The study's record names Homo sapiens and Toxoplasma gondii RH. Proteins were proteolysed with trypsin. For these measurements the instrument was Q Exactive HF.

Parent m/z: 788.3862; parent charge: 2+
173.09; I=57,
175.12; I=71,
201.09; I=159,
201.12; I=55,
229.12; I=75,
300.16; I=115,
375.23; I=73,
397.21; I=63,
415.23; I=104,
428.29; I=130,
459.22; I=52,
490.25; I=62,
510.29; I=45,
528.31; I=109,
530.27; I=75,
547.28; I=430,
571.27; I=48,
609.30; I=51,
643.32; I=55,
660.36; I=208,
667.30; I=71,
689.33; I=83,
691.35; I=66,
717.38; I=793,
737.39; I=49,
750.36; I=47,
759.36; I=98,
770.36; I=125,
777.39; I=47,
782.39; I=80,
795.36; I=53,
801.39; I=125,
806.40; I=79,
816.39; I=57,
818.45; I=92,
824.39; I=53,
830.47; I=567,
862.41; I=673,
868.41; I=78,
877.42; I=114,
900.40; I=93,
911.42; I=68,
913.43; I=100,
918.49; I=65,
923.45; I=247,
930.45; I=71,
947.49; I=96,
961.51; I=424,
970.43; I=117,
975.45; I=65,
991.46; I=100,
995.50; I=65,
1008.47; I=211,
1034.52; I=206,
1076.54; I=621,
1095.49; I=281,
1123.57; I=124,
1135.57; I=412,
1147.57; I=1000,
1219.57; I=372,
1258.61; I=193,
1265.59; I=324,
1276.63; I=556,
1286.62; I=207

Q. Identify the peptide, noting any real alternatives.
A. AEVEADMLGIGDVEK
ID confidence: 99%

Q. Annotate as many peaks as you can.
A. 1147.57 -> y11, 717.38 -> y7, 1076.54 -> y10, 830.47 -> y8, 1276.63 -> y12, 547.28 -> y5, 961.51 -> y9, 660.36 -> y6, 1258.61 -> y12-H2O, 201.09 -> b2, 300.16 -> b3, 530.27 -> y10-NH3 2+, 229.12 -> internal-EV, 375.23 -> y3, 490.25 -> y4, 173.09 -> a2, 201.12 -> internal-EV-CO, 643.32 -> y6-NH3